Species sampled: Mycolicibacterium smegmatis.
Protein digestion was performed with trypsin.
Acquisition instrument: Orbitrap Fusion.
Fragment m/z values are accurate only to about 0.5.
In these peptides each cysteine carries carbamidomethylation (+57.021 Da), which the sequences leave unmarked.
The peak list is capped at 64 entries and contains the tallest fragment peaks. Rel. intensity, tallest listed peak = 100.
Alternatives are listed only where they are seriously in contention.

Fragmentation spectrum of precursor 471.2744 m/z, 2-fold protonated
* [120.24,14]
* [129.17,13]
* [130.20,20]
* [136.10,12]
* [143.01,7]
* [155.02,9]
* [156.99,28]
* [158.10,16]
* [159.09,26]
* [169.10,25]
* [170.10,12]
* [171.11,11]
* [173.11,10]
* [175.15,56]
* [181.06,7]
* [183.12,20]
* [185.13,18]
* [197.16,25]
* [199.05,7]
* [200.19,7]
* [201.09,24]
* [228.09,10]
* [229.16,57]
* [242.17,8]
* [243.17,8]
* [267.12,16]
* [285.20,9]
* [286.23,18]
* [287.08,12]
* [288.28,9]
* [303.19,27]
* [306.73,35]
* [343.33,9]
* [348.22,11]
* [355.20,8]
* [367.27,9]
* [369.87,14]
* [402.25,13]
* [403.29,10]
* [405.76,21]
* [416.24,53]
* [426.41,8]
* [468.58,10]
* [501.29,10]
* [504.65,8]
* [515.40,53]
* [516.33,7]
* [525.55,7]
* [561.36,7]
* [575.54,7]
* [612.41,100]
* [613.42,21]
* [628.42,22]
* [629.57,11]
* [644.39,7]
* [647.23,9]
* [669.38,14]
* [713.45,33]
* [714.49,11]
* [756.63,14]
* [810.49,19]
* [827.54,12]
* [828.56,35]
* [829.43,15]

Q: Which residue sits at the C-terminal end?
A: R = arginine.

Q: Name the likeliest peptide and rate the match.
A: IDTPVLGAR
Conf.: 0.99

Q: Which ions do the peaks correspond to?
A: 175.15 = y1 | 303.19 = y3 | 416.24 = y4 | 515.40 = y5 | 612.41 = y6 | 306.73 = y6^2 | 713.45 = y7 | 828.56 = y8 | 229.16 = b2 | 285.20 = y3-18 | 810.49 = y8-18 | 201.09 = a2 | 516.33 = y5 isotope | 613.42 = y6 isotope | 714.49 = y7 isotope | 829.43 = y8 isotope